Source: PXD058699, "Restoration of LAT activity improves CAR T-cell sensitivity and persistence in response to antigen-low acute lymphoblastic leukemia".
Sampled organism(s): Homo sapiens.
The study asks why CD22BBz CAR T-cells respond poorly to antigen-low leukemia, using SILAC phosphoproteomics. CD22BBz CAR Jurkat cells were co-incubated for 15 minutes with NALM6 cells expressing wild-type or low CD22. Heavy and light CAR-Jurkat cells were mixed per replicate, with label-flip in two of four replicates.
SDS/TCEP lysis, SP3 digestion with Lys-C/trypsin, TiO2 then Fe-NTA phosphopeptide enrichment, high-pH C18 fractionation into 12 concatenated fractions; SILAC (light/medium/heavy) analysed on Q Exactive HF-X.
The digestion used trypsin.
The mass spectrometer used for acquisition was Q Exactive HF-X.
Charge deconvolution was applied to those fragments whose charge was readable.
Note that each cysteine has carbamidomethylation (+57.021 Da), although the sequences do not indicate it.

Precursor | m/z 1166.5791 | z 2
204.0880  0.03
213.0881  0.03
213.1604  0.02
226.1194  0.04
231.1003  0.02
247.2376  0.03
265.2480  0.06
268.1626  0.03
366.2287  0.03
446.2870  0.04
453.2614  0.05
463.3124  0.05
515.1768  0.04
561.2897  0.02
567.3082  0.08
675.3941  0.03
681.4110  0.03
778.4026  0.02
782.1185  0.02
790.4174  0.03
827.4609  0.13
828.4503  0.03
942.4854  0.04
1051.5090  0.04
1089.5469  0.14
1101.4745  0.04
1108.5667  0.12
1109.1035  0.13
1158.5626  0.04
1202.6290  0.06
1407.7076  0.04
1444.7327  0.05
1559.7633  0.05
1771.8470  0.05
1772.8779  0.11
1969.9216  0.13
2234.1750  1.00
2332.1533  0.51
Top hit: K[+4.0251]K[+4.0251]S[+79.9663]EPDDELLFDFLNSSQK[+4.0251]
Estimated confidence: 0.99
Other candidates: n/a
Modifications: a SILAC label on K1, a SILAC label on K2, phosphorylation on S3 and a SILAC label on K19 | Calculated monoisotopic mass: 2331.1425 Da | Mass error: +0.5 ppm | Bonds covered: 10 of 18 | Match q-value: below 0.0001 | Protein: Golgin subfamily A member 5 (GOLGA5, Q8TBA6) | Protein positions: 114-132 | Precursor neutral mass: 2331.144 Da | Stretches of unproven order: S3-E4, P5-D6, D7-L9, F13-L14, S17-K19
Fragment ions: 366.2287 (y3) | 453.2614 (y4) | 567.3082 (y5) | 827.4609 (y7) | 942.4854 (y8) | 1089.5469 (y9) | 1202.6290 (y10) | 1559.7633 (y13) | 1771.8470 (y15) | 265.2480 (b2) | 561.2897 (b4) | 1969.9216 (y17-98) | 1051.5090 (y18-98^2) | 247.2376 (b2-18) | 463.3124 (b4-98) | 675.3941 (b6-98) | 790.4174 (b7-98) | 1407.7076 (b12-98) | 2332.1533 (parent)